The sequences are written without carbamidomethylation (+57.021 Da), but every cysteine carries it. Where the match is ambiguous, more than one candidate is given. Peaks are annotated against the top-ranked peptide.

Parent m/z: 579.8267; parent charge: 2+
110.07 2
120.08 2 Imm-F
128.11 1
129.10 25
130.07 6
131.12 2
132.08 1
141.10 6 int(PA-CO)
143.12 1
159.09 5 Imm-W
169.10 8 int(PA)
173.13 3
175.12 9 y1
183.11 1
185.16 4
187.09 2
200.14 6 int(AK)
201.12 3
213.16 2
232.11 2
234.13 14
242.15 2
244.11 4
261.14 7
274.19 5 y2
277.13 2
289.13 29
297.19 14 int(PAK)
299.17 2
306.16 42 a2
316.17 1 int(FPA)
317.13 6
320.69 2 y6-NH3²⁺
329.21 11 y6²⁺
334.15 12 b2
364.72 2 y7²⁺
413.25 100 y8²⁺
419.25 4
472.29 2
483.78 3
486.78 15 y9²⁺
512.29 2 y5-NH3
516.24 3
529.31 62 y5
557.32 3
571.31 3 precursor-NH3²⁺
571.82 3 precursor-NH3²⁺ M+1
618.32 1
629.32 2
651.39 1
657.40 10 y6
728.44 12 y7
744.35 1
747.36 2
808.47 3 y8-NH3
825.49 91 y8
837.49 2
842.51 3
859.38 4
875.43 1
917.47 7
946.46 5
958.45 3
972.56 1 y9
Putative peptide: WFPAKPASVR
Certainty: very high, 99%
Modified residues: none
Calculated monoisotopic mass: 1157.6346 Da
Precursor mass error: +3.7 ppm
Share of listed intensity explained: 72%
Taxon: Burkholderia thailandensis
Neutral mass: 1157.639 Da

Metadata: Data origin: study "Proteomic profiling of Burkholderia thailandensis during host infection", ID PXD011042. Organisms in this study: Homo sapiens and Burkholderia thailandensis. Sample conditions: extract: total lysate (input); fraction: gel band 9. The digest was prepared with trypsin. Analysis was carried out on Q Exactive.